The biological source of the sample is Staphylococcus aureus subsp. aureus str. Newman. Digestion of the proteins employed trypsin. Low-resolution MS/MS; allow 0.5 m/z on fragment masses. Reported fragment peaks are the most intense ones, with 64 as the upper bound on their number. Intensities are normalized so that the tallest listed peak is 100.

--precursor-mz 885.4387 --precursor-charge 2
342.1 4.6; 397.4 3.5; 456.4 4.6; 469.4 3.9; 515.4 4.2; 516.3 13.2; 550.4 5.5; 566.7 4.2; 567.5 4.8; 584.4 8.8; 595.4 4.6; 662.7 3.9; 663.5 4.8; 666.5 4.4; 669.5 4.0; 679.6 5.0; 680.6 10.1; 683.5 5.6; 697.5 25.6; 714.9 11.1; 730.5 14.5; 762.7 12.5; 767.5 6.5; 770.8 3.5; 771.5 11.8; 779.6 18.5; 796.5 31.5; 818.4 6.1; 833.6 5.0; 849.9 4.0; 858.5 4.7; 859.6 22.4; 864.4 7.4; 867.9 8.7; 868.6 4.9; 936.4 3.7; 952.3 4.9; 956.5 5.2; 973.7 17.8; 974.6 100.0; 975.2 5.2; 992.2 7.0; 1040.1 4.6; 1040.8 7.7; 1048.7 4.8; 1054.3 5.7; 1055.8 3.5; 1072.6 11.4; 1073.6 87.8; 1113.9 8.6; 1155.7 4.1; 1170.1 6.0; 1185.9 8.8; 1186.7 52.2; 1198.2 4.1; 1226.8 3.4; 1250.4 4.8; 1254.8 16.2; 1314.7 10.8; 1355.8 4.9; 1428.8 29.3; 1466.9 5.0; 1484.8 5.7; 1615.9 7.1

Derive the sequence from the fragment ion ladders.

The 2+ precursor ion, m/z 885.4387, has neutral mass 1768.863 Da.

y series (read from the C-terminus; start 19.018, water plus a proton):
y 516.3: +497.3 = a gap of unknown composition
y 730.5: +214.2 = a mass that would fit D + V, or L/I + T
y 859.6: +129.1 = E
y 974.6: +115.0 = D
y 1073.6: +99.0 = V
y 1186.7: +113.1 = L/I
y 1314.7: +128.0 = K/Q
y 1428.8: +114.1 = N
The whole peptide (MH+) lies 341.1 above the last y ion, matching a gap of unknown composition

b series | from N-terminus | start H+ (1.007):
b 456.4: +455.4 = a gap of unknown composition
b 584.4: +128.0 = K/Q
b 697.5: +113.1 = L/I
b 796.5: +99.0 = V
b 1040.8: +244.3 = a mass that would fit D + E, or F + P, or L/I + M, or M(+15.99) + P
b 1155.7: +114.9 = D
b 1254.8: +99.1 = V
b 1355.8: +101.0 = T
b 1484.8: +129.0 = E
b 1615.9: +131.1 = M
Final b -> MH+ less water: 136.0 = a gap of unknown composition

These singly charged ions give only part of the sequence: <341.1>N(K/Q)LVDEDVTEM<136.0>. L = Leu or Ile.

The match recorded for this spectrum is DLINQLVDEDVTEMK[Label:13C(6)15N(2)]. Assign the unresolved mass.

DLI accounts for the 341.1 gap (calc. 341.195).
K[Label:13C(6)15N(2)] accounts for the 136.0 gap (calc. 136.109).
Whole peptide: calculated 1768.864 Da, measured 1768.863.

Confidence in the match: 0.99
Matched peaks: 516.3 -> y4, 730.5 -> y6, 859.6 -> y7, 974.6 -> y8, 1073.6 -> y9, 1186.7 -> y10, 1314.7 -> y11, 1428.8 -> y12, 714.9 -> y12 2+, 771.5 -> y13 2+, 456.4 -> b4, 584.4 -> b5, 697.5 -> b6, 796.5 -> b7, 1040.8 -> b9, 1155.7 -> b10, 1254.8 -> b11, 1355.8 -> b12, 1484.8 -> b13, 1615.9 -> b14, 397.4 -> y3-H2O, 956.5 -> y8-H2O, 762.7 -> y13-H2O 2+, 567.5 -> b5-NH3, 679.6 -> b6-H2O, 680.6 -> b6-NH3, 779.6 -> b7-NH3, 1466.9 -> b13-H2O, 669.5 -> a6, 1226.8 -> a11